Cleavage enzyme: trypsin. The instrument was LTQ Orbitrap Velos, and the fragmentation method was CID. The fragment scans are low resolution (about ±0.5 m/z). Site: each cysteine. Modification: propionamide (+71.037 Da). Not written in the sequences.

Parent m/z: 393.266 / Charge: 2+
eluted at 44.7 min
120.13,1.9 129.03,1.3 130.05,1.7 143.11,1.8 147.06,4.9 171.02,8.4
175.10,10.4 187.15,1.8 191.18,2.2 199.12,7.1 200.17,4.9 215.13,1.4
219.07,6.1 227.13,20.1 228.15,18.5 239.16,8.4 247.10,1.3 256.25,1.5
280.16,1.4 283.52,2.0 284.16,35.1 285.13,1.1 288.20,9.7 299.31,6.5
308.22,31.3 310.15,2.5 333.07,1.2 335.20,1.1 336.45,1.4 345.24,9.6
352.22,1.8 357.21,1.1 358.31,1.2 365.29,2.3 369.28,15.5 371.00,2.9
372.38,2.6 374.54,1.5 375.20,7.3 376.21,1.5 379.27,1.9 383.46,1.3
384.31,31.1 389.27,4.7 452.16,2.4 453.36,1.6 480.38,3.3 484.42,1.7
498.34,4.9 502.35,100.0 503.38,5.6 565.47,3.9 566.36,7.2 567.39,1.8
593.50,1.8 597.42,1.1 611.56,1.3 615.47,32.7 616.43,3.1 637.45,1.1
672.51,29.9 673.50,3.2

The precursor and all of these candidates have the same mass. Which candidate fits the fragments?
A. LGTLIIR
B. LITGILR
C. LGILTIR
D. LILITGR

(C)

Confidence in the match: 0.99
Marked peaks:
171.02  b2+
175.10  y1+
284.16  b3+
288.20  y2+
308.22  y5++
369.28  a4+
384.31  precursor-H2O++
389.27  y3+
480.38  b5-H2O+
498.34  b5+
502.35  y4+
503.38  y4+ isotope
615.47  y5+
616.43  y5+ isotope
672.51  y6+
673.50  y6+ isotope